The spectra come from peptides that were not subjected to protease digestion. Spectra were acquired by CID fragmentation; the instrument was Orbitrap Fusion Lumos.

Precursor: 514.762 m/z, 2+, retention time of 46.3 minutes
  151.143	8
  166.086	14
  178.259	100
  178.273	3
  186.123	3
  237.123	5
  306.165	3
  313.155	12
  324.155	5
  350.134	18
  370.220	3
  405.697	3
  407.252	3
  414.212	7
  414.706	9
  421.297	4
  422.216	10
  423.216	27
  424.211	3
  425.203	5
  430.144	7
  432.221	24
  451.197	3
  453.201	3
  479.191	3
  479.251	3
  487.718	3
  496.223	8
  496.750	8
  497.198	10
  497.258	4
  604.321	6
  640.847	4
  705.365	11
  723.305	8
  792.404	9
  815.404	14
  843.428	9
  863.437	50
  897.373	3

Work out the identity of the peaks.
- 166.086: y1
- 237.123: y2
- 324.155: y3
- 425.203: y4
- 815.404: y7
- 370.220: b3
- 604.321: b5
- 705.365: b6
- 792.404: b7
- 863.437: b8
- 432.221: b8^2
- 423.216: b8-H2O^2
- 186.123: a2

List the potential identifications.
NVRSFTSAF
Match probability: 99%

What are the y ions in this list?
y1, y2, y3, y4 and y7.

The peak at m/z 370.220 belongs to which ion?
m/z 370.220 is due to b3, that is, the first 3 residues (NVR), charge 1+.

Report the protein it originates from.
ATP-sensitive inward rectifier potassium channel 8 (KCNJ8, Q15842), residues 123 to 131.

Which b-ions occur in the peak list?
b3, b5, b6, b7 and b8.